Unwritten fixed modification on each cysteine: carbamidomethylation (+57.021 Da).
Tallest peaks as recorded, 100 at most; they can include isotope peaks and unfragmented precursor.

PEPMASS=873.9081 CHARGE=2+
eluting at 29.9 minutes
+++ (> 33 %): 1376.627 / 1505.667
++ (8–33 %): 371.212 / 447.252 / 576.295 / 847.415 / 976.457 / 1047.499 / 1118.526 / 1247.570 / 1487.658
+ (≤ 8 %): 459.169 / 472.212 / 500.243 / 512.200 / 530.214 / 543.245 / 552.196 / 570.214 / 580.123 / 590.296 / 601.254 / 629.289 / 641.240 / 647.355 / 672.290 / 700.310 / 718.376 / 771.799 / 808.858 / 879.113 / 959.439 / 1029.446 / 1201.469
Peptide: LQEEEAAEEAAEAAKSA (prob. 0.99)
Modifications: none
Calculated monoisotopic mass: 1745.7956 Da
Error: +3.5 ppm
Backbone bonds with an ion: 10 of 16
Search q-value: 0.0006
Residues the ladder does not order: L1-Q2, A13-A17
Annotated peaks: 1505.667 (y15), 1376.627 (y14), 1118.526 (y12), 1047.499 (y11), 1247.570 (y13), 847.415 (y9), 447.252 (y5), 976.457 (y10), 576.295 (y6), 1487.658 (y15-H2O), 718.376 (y8), 1029.446 (b9), 500.243 (b4), 700.310 (b6), 629.289 (b5), 959.439 (y10-NH3), 808.858 (y16-NH3++)

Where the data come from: Sample species: Arabidopsis thaliana. Recorded for this sample: material: rosette leaf, StrepTactin affinity eluate. For digestion, trypsin was used. Acquisition was done on Q Exactive.